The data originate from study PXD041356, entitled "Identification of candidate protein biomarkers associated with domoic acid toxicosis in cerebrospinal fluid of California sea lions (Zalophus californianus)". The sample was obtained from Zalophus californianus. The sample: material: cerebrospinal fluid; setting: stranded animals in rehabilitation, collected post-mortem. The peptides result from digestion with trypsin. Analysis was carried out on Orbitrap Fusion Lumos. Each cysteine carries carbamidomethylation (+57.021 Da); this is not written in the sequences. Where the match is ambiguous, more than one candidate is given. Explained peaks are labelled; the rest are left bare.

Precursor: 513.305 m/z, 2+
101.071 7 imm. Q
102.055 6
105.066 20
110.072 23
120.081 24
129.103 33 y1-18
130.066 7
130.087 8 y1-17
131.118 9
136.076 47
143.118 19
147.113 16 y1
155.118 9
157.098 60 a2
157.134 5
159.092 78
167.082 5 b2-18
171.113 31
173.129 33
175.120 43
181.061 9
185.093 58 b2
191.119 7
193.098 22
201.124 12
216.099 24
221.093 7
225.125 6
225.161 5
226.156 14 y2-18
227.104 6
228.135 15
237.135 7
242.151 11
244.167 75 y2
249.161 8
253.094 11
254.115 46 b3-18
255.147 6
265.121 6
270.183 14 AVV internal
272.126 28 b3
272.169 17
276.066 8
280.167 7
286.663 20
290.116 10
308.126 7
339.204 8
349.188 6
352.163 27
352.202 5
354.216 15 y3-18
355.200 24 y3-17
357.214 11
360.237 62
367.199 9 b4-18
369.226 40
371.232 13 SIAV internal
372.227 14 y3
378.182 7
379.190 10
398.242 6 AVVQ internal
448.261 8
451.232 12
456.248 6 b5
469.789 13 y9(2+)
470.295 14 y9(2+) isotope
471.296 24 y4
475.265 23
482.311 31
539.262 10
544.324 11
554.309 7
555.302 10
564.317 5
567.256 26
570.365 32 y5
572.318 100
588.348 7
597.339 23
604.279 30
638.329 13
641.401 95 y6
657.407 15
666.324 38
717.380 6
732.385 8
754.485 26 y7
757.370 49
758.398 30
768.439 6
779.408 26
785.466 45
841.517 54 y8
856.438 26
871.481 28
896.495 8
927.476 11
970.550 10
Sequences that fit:
#1 SPSIAVVQPK [99%]
Modified residues: none
Molecular formula: C46H80N12O14
Share of listed intensity explained: 34%
Residues the ladder does not order: none